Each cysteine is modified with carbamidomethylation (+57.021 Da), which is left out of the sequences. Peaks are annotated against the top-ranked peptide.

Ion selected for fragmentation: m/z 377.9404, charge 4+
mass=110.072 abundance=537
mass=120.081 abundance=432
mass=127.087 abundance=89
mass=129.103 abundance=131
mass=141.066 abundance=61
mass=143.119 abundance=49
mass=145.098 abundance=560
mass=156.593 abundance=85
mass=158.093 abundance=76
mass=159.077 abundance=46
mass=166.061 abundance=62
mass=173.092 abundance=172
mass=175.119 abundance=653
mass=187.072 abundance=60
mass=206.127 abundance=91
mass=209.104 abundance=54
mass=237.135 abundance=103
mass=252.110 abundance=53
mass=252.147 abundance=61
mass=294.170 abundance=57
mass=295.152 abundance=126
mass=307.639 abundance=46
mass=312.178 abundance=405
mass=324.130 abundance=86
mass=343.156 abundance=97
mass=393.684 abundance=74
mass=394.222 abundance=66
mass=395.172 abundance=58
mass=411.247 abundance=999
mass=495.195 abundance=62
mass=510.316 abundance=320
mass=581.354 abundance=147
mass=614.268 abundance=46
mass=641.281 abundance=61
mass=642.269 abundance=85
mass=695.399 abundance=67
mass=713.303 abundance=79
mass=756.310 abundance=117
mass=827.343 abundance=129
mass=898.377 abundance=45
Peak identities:
175.119 y(1)
312.178 y(2)
156.593 y(2)(2+)
411.247 y(3)
206.127 y(3)(2+)
510.316 y(4)
581.354 y(5)
695.399 y(6)
173.092 b(2)
158.093 y(1)-17
294.170 y(2)-18
295.152 y(2)-17
394.222 y(3)-17
145.098 a(2)
159.077 int. AD-28
187.072 int. AD
209.104 int. AH
237.135 int. VH
252.110 int. HN
324.130 int. DAH
110.072 H immonium
120.081 F immonium
Candidate: TADAHNGFNAVVHR (prob. 0.99)
PTMs: none
Calculated mass: 1507.7280 Da
Error: +3.0 ppm
Explained intensity: 79%
Observed mass: 1507.732 Da
Order not fixed by the main ion series: T1-A2, D3-F8

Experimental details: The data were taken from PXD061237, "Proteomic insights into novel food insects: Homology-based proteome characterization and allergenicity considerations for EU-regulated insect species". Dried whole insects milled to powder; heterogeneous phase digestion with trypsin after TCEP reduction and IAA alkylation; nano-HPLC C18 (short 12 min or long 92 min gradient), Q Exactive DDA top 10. Digestion of the proteins employed trypsin. The instrument in this experiment was Q Exactive HF.